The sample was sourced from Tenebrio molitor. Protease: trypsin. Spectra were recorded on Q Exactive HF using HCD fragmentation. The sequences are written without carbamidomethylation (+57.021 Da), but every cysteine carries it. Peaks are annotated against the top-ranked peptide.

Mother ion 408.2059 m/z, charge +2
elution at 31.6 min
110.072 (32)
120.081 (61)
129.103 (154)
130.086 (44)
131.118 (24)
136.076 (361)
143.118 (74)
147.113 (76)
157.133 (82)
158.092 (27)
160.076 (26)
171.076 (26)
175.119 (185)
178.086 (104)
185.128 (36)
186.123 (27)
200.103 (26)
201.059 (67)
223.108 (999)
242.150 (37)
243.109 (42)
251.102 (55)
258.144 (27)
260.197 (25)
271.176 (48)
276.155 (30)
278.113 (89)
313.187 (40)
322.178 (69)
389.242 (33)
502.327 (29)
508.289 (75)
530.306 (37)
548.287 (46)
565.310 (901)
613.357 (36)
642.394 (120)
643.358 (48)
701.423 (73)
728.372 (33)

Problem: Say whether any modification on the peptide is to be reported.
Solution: No, none to report.

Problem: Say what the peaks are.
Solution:
ion	m/z
y1 +R	175.119
y4 +GYL	508.289
y5 +G	565.310
y6 +Y	728.372
b2 +SY	251.102
y1-NH3	158.092
y2-NH3	271.176
y5-NH3	548.287
a2	223.108
int(YGG)	278.113
imm Y	136.076

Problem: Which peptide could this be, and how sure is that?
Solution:
1) SYGGYLR: confident

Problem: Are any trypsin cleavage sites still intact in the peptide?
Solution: It has none.

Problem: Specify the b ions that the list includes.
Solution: b2.